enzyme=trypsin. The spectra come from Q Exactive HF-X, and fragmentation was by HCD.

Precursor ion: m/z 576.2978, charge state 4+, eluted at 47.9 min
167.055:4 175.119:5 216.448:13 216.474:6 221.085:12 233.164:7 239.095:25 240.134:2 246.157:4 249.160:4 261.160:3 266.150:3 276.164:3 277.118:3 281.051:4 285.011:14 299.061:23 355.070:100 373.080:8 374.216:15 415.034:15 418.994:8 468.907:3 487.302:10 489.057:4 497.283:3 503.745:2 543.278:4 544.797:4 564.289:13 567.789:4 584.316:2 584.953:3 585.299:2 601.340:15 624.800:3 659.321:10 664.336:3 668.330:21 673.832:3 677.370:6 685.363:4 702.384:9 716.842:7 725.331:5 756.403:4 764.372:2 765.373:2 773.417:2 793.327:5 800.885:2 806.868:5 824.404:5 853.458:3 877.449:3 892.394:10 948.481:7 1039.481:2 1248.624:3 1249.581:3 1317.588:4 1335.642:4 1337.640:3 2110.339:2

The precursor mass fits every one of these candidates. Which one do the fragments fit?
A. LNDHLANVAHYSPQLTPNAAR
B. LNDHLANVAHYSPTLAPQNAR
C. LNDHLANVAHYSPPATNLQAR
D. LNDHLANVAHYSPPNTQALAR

Option C, LNDHLANVAHYSPPATNLQAR.

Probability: 99%
Peak identities: 668.330 -> b12++; 601.340 -> y5; 374.216 -> y3; 659.321 -> b12-H2O++; 487.302 -> y4; 702.384 -> y6; 948.481 -> b9; 716.842 -> b13++; 175.119 -> y1; 756.403 -> y7-NH3; 543.278 -> b10++; 1335.642 -> b12; 246.157 -> y2; 685.363 -> y6-NH3; 877.449 -> b8; 624.800 -> b11++; 1337.640 -> y12-NH3; 266.150 -> int PPA; 664.336 -> b6; 853.458 -> y8-NH3; 1248.624 -> b11; 773.417 -> y7; 800.885 -> b15++; 765.373 -> b14++; 584.316 -> y5-NH3